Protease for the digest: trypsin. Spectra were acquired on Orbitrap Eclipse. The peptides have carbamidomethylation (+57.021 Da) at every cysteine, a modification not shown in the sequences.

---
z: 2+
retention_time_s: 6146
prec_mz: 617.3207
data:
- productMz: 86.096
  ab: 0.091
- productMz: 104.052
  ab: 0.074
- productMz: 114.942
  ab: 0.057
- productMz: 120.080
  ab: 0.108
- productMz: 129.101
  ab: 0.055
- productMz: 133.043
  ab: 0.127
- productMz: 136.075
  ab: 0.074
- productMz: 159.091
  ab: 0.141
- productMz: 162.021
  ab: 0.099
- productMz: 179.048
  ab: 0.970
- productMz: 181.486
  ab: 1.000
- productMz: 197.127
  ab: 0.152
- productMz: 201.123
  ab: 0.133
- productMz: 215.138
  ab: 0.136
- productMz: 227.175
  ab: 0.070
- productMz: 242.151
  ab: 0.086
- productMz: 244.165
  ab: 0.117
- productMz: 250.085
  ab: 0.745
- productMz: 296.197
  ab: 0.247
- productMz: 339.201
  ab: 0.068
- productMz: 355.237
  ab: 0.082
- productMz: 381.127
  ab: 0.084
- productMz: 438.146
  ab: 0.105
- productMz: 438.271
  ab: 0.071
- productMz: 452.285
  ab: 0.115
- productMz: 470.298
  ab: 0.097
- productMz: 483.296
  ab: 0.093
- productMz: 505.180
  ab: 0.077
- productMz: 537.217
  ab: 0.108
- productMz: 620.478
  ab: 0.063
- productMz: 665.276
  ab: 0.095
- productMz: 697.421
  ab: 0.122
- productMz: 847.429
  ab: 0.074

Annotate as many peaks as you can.
mz,ion
179.048,y1 +C
250.085,y2 +A
381.127,y3 +M
438.146,y4 +G
537.217,y5 +V
665.276,y7 +GA
215.138,b2 +IT
470.298,b5 +VVG
697.421,b8 +VGA
197.127,b2-H2O
296.197,b3-H2O
452.285,b5-H2O
201.123,internal TV
86.096,immonium L/I
104.052,immonium M
133.043,immonium C(cam)

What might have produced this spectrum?
ITVVGVGAVGMAC
Conf.: 99%
Alternative assignments: none in contention

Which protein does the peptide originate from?
L-lactate dehydrogenase A chain (LDHA, P00338), residues 23 to 35.

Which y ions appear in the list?
y1, y2, y3, y4, y5 and y7.